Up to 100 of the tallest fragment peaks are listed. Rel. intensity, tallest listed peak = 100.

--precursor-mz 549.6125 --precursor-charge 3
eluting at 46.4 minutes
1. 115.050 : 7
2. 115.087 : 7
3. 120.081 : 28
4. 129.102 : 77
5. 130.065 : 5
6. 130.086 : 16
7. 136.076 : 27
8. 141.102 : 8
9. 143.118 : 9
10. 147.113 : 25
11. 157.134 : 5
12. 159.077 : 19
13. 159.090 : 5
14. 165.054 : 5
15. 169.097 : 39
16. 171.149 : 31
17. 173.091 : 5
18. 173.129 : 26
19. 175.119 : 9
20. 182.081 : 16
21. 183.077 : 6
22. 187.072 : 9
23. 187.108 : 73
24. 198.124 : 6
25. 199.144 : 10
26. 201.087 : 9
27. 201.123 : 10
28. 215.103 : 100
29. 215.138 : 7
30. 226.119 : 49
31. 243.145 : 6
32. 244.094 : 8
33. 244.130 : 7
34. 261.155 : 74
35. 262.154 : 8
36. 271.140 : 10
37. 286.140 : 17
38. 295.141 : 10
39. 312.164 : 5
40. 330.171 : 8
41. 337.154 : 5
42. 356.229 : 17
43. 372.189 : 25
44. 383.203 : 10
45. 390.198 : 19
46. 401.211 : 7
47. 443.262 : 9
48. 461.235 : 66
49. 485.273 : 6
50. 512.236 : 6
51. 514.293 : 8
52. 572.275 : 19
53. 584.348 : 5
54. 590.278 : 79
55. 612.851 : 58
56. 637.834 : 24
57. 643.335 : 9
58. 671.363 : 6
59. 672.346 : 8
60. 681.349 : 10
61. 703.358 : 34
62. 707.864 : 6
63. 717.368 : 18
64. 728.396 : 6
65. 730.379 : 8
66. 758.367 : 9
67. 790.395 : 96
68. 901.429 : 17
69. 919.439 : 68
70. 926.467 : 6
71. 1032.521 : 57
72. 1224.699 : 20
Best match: VDASK[GG]LESLEAENK 99%
Molecular formula: C68H115N19O28 | Calculated mass: 1645.8159 Da | Precursor error: -0.1 ppm | Bonds covered: 12 of 13 | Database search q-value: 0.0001 | Protein: Kinetochore protein NDC80 homolog (Ndc80, Q9D0F1) | Position in protein: 260-273 | Protein's organism: Mus musculus | Precursor neutral mass: 1645.816 Da | Stretches of unproven order: V1-D2
Explained peaks:
215.103: b2
790.395: y7
590.278: y5
129.102: y1-H2O
261.155: y2
187.108: a2
919.439: y8
461.235: y4
1032.521: y9
703.358: y6
173.129: internal-SL-CO
147.113: y1
372.189: y3-H2O
637.834: y10++
159.077: internal-AS
390.198: y3
286.140: b3
356.229: internal-K[GG]L
901.429: y8-H2O
130.086: y1-NH3
681.349: y11++
201.123: internal-SL
383.203: internal-ASK[GG]-H2O
187.072: internal-DA
443.262: internal-SK[GG]L
201.087: internal-EA
672.346: y11-H2O++
244.094: internal-EN
244.130: y2-NH3
401.211: internal-ASK[GG]
485.273: internal-K[GG]LE
707.864: y12-H2O++
183.077: internal-EA-H2O
926.467: b8-H2O
243.145: y2-H2O
728.396: b6
173.091: internal-EA-CO

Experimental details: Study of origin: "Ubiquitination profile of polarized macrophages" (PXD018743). The sample material stems from Mus musculus. Sample details: material: macrophages; treatment: vehicle (PBS); extract: K-ε-GG ubiquitin remnant peptide enrichment. The digest was prepared with trypsin. The peptide ions were fragmented by HCD; the mass spectrometer was Q Exactive.